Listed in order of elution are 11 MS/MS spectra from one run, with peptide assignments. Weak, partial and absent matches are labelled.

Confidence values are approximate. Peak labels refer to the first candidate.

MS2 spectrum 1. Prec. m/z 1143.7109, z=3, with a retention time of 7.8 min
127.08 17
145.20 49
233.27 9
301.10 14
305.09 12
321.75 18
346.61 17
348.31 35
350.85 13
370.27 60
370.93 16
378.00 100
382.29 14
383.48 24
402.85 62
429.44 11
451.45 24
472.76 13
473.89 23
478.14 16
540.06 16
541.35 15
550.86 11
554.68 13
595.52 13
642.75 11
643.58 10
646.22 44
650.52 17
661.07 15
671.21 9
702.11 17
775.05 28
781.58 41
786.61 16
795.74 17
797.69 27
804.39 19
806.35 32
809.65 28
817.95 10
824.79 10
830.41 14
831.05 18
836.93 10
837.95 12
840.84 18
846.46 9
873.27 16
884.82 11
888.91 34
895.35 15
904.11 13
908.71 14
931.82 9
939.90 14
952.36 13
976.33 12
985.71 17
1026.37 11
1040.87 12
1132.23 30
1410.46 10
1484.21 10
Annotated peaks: nothing assigned
Likeliest peptide: unknown
Observed mass: 3428.111 Da

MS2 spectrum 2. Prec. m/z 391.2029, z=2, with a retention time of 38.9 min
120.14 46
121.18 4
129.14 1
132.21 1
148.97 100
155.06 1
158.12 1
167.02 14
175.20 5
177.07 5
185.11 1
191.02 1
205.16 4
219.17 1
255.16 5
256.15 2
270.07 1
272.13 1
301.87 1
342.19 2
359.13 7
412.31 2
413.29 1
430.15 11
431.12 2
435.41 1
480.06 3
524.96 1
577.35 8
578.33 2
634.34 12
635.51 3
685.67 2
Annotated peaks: y1 +R at 175.20 | y3 +SP at 359.13 | y4 +A at 430.15 | y5 +F at 577.35 | y6 +G at 634.34 | b2 +FG at 205.16 | y2-NH3 at 255.16 | y4-H2O at 412.31 | a2 at 177.07 | y4+i at 431.12 | y5+i at 578.33 | y6+i at 635.51
Likeliest peptide: FGFASPR [98%]
Molecular formula: C37H52N10O9
Cleavages seen: 5 of 6
Observed mass: 780.391 Da

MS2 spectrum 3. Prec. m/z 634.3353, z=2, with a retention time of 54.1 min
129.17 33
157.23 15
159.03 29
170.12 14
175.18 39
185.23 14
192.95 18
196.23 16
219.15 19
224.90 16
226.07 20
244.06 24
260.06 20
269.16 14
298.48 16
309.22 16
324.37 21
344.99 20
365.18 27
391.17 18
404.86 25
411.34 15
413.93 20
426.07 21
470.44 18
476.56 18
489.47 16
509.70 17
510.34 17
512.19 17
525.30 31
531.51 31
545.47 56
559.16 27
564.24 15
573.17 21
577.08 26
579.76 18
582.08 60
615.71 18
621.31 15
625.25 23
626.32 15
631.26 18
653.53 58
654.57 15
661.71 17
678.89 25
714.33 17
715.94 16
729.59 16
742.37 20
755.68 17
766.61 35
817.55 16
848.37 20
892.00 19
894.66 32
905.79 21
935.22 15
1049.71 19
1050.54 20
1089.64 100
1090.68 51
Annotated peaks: nothing assigned
Likeliest peptide: no confident match
Observed mass: 1266.656 Da

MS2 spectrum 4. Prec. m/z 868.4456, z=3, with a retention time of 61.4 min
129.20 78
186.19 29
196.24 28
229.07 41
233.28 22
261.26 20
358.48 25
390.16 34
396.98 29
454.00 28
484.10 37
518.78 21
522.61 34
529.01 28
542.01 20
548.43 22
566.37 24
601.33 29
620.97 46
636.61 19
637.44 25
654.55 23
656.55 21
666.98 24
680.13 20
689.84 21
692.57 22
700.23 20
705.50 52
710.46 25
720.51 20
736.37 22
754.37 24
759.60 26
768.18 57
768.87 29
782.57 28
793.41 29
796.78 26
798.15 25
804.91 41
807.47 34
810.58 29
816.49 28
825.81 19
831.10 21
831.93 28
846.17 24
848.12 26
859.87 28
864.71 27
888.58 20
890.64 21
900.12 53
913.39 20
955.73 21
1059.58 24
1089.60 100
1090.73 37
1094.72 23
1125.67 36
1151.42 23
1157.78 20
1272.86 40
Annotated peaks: y5 at 566.37 | y7(2+) +PE at 396.98 | y10 +PSL at 1089.60 | y15(2+) at 796.78 | y16(2+) +V at 846.17 | y20(2+) at 1059.58 | b5 at 601.33 | b8 +PSQ at 913.39 | b10 +VI at 1125.67 | b11 +F at 1272.86 | b23(3+) at 810.58 | y8-NH3 at 888.58 | b12-H2O(2+) at 656.55 | y10+i at 1090.73
Likeliest peptide: SLERDPSQVIFGGKPSLPEYNGGR [75%]
Observed mass: 2602.315 Da

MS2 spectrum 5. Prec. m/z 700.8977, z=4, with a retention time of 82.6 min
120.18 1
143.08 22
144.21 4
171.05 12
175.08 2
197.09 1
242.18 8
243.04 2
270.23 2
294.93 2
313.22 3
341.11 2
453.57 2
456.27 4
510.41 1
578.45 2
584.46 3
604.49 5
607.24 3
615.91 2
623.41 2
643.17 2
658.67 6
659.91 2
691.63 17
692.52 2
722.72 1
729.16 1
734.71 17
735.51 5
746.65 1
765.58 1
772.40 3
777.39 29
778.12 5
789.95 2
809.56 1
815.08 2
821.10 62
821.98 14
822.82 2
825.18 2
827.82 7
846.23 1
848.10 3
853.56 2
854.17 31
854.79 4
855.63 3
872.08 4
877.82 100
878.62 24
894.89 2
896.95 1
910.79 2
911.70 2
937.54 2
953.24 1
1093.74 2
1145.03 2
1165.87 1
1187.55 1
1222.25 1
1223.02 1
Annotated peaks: nothing assigned
Likeliest peptide: unassigned
Observed mass: 2799.562 Da

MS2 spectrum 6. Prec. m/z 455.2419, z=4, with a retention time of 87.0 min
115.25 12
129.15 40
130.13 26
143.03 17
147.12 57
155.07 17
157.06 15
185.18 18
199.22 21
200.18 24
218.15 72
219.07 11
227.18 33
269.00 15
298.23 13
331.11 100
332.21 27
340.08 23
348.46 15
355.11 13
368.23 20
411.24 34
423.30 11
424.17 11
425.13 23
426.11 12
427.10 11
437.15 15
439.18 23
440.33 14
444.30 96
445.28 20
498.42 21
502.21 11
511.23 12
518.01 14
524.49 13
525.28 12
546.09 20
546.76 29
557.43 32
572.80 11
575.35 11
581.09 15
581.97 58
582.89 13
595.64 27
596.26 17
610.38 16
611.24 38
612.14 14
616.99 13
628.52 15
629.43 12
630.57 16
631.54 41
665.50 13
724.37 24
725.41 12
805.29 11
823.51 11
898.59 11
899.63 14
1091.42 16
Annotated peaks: b13(2+) at 546.76 | b14(2+) +P at 595.64 | y6-H2O at 611.24 | b2-H2O at 155.07 | y4 or b5 at 444.30 | y6-H2O+i at 612.14
Likeliest peptide: TAGITPAPALAAGPNAQPAE [60%]
Observed mass: 1816.938 Da

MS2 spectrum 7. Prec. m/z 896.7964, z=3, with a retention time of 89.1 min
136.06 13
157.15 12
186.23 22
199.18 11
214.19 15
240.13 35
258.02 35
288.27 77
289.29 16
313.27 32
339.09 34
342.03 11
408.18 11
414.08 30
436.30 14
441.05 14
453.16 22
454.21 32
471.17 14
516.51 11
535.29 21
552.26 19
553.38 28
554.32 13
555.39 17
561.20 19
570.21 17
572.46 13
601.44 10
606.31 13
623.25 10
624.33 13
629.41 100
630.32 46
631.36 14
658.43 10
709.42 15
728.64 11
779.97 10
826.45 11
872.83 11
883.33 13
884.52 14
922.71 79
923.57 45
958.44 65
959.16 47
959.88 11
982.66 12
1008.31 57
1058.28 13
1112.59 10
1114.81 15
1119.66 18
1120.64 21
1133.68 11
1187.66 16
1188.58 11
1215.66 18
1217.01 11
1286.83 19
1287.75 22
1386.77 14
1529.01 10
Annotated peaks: nothing assigned
Likeliest peptide: no peptide assigned
Observed mass: 2687.367 Da

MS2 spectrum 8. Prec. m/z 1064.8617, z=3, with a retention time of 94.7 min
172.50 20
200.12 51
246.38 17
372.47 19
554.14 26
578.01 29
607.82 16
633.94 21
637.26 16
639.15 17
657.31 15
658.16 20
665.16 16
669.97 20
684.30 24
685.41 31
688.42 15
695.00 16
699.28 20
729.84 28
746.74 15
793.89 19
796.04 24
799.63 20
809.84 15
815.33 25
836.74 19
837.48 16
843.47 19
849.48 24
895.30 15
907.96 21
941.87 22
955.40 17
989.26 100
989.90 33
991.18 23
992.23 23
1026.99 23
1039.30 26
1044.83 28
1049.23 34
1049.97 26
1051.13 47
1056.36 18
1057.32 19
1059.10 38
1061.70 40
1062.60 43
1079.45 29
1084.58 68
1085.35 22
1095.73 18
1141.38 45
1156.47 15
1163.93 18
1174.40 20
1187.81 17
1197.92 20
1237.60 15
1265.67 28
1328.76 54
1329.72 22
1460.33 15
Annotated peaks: y6 at 684.30 | y11 at 1328.76 | y18(2+) at 1049.23 | y19(2+) +A at 1084.58 | y20(2+) +I at 1141.38 | y21(2+) +L at 1197.92 | y27(3+) at 989.26 | y28(3+) +L at 1026.99 | b11-NH3 at 1079.45 | a2 at 200.12 | precursor-H2O(3+) at 1059.10 | y11+i at 1329.72
Likeliest peptide: NLPDGSSQLIAPDGANWKPWLTFPPEDAR [50%]
Observed mass: 3191.563 Da

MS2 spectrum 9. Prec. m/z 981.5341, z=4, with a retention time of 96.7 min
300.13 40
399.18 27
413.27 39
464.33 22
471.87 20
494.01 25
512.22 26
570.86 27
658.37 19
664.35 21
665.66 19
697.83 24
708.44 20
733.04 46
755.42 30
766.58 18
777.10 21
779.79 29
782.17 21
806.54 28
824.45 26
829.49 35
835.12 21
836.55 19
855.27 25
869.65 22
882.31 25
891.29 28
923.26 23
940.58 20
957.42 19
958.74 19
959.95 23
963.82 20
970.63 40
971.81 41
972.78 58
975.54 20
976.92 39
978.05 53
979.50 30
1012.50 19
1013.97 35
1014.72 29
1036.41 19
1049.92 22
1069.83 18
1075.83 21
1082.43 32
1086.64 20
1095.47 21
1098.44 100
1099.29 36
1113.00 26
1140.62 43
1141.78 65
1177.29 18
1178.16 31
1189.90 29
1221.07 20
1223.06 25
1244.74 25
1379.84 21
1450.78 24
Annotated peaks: nothing assigned
Likeliest peptide: unidentified
Observed mass: 3922.107 Da

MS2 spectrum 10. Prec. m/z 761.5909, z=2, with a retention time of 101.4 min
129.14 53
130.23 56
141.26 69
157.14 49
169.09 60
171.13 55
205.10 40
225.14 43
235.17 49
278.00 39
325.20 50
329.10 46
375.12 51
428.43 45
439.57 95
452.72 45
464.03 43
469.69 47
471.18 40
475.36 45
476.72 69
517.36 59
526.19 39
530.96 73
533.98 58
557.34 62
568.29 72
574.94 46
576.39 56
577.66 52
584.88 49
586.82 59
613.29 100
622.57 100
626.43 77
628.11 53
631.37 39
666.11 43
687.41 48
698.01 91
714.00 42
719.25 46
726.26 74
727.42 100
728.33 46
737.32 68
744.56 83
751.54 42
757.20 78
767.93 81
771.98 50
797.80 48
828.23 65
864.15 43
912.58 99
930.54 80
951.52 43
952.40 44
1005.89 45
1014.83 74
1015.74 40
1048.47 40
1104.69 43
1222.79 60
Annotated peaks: nothing assigned
Likeliest peptide: unidentified
Observed mass: 1521.167 Da

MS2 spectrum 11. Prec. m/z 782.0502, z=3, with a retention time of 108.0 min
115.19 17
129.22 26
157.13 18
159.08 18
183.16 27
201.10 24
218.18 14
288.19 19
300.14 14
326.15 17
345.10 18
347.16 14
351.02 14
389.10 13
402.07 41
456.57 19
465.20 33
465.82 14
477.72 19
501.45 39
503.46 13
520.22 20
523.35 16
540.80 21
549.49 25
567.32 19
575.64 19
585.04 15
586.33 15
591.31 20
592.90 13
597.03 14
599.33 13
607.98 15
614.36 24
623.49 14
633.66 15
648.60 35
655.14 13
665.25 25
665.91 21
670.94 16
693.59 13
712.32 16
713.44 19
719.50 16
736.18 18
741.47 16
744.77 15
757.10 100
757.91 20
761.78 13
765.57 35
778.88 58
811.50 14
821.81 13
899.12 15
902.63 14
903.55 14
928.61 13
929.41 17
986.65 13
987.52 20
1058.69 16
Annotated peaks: nothing assigned
Likeliest peptide: no confident match
Observed mass: 2343.129 Da

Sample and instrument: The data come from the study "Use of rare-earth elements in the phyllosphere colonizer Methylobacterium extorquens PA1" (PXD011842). Organism of origin: Methylorubrum extorquens PA1. Experimental condition: strain: PA1; material: bacterial cells. Proteins were subjected to digestion with trypsin. Instrument: Orbitrap Fusion (fragmentation by HCD). MS2 resolution: low (0.5 m/z tolerance).